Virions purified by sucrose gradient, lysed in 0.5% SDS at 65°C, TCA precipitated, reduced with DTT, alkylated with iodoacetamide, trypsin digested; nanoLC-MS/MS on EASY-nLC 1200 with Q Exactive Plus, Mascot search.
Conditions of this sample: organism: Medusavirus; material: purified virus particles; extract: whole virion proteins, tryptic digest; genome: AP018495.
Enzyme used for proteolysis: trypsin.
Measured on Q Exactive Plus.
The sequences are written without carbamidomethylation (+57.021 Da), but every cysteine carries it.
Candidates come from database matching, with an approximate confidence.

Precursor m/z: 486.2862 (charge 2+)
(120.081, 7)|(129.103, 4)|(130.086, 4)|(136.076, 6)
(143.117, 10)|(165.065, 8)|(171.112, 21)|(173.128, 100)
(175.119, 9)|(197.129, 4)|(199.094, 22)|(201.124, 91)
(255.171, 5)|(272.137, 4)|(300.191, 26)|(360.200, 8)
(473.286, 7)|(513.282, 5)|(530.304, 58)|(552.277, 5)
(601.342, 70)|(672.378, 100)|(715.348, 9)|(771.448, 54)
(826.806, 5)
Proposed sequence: SLVAAGLANR [confident, 99%]
Mods: none
Monoisotopic mass: 970.5560 Da
Matched intensity: 88%
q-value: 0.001
Residues whose order the peaks leave open: S1-L2, A8-N9
Fragment annotation:
672.378  y7
173.128  a2
201.124  b2
601.342  y6
530.304  y5
771.448  y8
300.191  b3
171.112  int VA
143.117  int VA-CO
175.119  y1
360.200  y3
473.286  y4
513.282  y5-NH3
272.137  y2-NH3